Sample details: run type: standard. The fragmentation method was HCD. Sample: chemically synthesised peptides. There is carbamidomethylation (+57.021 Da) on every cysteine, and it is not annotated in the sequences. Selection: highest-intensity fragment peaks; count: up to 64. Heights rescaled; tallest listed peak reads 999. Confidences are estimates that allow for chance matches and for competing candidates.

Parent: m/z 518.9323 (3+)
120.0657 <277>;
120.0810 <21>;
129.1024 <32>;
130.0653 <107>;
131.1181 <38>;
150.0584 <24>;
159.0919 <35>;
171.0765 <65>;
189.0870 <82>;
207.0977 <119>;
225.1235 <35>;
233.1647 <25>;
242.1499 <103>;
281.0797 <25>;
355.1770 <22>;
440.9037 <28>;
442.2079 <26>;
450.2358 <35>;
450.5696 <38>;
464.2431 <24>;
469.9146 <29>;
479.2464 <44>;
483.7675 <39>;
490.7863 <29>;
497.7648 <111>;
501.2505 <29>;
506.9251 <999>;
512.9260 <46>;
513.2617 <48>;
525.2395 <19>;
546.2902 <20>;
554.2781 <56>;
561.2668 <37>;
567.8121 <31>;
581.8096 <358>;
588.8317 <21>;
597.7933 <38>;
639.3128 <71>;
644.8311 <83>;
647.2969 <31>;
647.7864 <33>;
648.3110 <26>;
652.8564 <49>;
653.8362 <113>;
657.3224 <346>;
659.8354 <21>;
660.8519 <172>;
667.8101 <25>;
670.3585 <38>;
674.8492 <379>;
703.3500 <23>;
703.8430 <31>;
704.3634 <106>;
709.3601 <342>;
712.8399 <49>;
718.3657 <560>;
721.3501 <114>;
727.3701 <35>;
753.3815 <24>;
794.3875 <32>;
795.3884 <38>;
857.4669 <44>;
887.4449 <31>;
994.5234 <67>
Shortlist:
  LQYRPAQHPAWST 0.99
Theoretical neutral mass: 1553.7739 Da
Explained intensity: 54%
Order taken from the database: Y3-Q7
Peak identities:
* 120.0657 = y1
* 159.0919 = Imm-W
* 189.0870 = y2-H2O
* 207.0977 = y2
* 225.1235 = b2-NH3
* 242.1499 = b2
* 355.1770 = int PAW
* 442.2079 = int PAWS
* 497.7648 = b8++
* 512.9260 = p-H2O+++
* 513.2617 = p-NH3+++
* 546.2902 = b9++
* 561.2668 = y5
* 581.8096 = b10++
* 657.3224 = y11++
* 674.8492 = b11++
* 709.3601 = b12-H2O++
* 712.8399 = y12-NH3++
* 718.3657 = b12++
* 721.3501 = y12++
* 857.4669 = b7
* 994.5234 = b8